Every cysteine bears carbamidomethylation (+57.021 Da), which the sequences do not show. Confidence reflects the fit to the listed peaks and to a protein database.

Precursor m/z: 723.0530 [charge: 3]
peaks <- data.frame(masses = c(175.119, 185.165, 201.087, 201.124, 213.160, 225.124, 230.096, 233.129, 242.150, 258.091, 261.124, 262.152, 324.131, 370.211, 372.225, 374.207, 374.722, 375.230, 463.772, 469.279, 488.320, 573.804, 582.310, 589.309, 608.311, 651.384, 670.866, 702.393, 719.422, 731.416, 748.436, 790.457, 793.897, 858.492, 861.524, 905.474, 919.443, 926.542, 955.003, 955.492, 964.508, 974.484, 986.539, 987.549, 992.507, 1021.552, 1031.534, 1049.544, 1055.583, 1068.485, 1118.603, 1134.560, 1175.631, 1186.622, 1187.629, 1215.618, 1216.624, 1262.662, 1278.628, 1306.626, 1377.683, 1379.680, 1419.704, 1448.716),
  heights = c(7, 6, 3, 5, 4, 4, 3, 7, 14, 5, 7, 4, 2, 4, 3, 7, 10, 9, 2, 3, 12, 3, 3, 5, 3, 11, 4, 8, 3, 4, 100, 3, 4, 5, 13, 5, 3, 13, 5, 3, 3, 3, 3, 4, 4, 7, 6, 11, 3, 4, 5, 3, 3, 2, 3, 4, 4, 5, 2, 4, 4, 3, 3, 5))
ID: LQQVLHADSGPCLPYLLSR
Assignment confidence: confident
Next best: none
Molecular formula: C96H155N27O28S
Precursor mass error: +5.4 ppm
Share of listed intensity explained: 79%
Bond coverage: 16 of 18
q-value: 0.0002
Residues the ladder does not order: L1-Q2, L5-H6
Peak labels:
* 175.119 = y1 +R
* 262.152 = y2 +S
* 375.230 = y3 +L
* 488.320 = y4 +L
* 651.384 = y5 +Y
* 748.436 = y6 +P
* 374.722 = y6(2+)
* 861.524 = y7 +L
* 1021.552 = y8 +C
* 1118.603 = y9 +P
* 1175.631 = y10 +G
* 1262.662 = y11 +S
* 1377.683 = y12 +D
* 1448.716 = y13 +A
* 242.150 = b2 +LQ
* 370.211 = b3 +Q
* 469.279 = b4 +V
* 719.422 = b6 +LH
* 790.457 = b7 +A
* 905.474 = b8 +D
* 992.507 = b9 +S
* 1049.544 = b10 +G
* 573.804 = b11(2+) +P
* 1306.626 = b12 +C
* 1419.704 = b13 +L
* 731.416 = y6-NH3
* 955.003 = y17-NH3(2+)
* 225.124 = b2-NH3
* 702.393 = b6-NH3
* 1031.534 = b10-H2O
* 1278.628 = a12
* 185.165 = internal VL-CO
* 201.124 = internal LS
* 213.160 = internal VL
* 230.096 = internal PC-CO
* 233.129 = internal PY-CO
* 258.091 = internal PC
* 261.124 = internal PY
* 324.131 = internal HAD
* 374.207 = internal LPY

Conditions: Sampled organism(s): Sus scrofa domesticus. Cleaved with trypsin. The peptide ions were fragmented by HCD; the mass spectrometer was Q Exactive HF.